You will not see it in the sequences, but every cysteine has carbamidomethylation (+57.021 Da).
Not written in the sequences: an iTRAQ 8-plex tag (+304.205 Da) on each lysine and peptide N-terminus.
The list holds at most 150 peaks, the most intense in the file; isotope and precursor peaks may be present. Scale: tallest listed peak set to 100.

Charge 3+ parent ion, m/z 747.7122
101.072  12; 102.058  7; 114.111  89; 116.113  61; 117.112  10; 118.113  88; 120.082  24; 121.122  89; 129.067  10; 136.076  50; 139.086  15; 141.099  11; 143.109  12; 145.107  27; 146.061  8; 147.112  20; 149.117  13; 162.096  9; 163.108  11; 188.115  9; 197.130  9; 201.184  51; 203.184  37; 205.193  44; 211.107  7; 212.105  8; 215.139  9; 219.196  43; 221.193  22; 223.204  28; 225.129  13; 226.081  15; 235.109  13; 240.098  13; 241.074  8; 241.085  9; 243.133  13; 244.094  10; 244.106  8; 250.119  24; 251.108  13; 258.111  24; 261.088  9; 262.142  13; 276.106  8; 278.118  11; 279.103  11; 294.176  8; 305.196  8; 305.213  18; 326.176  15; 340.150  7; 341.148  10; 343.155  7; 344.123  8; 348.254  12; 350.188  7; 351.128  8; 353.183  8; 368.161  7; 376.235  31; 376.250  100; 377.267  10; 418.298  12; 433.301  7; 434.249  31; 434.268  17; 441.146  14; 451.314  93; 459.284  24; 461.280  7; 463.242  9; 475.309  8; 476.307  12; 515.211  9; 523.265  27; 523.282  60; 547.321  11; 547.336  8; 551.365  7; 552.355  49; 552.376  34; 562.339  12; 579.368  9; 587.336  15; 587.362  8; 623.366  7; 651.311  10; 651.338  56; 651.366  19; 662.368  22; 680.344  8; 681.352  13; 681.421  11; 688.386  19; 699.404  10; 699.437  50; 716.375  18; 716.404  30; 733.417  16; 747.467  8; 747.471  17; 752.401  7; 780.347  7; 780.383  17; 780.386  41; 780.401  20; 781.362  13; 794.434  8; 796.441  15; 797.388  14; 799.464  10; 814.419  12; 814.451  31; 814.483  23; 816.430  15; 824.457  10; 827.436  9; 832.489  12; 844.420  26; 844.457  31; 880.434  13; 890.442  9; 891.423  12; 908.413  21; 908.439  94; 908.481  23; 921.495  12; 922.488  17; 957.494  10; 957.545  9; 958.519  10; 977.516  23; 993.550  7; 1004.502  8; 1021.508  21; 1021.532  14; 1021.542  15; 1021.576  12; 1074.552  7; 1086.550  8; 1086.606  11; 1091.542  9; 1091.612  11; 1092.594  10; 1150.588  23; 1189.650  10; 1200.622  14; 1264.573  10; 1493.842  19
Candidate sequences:
1) AM(+15.99)QEQLENYDFTK, probability 99%
Modifications: oxidation on M2
Elemental formula: C84[13C]14H153N23[15N]2O32S
From protein: EH domain containing 4 (EHD4, A0ABI7XMM9)
Species: Felis catus
Observed mass: 2240.115 Da
Annotation: b1+ = 376.250 | b5+ = 908.439 | y1+ = 451.314 | reporter = 114.111 | reporter = 121.122 | reporter = 118.113 | reporter = 116.113 | b2+ = 523.282 | b3+ = 651.338 | y3+ = 699.437 | imm(Y) = 136.076 | b4+ = 780.386 | y2+ = 552.376 | y4+ = 814.451 | b2-CH4SO+ = 459.284 | y5+ = 977.516 | b7+ = 1150.588 | intact tag = 305.213 | y4-H2O+ = 796.441 | b6+ = 1021.532 | b5-NH3+ = 891.423 | a1+ = 348.254 | imm(Q) = 101.072 | y3-H2O+ = 681.421 | reporter = 117.112 | b5-H2O+ = 890.442 | b6-NH3+ = 1004.502 | y6-NH3+ = 1074.552

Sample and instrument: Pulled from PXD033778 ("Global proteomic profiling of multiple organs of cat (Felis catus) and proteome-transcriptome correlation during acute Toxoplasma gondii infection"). The sample is from Felis catus. Sample details: time: 7 days post-infection. Proteolysis: trypsin. Measurements were performed with TripleTOF 5600 as the instrument.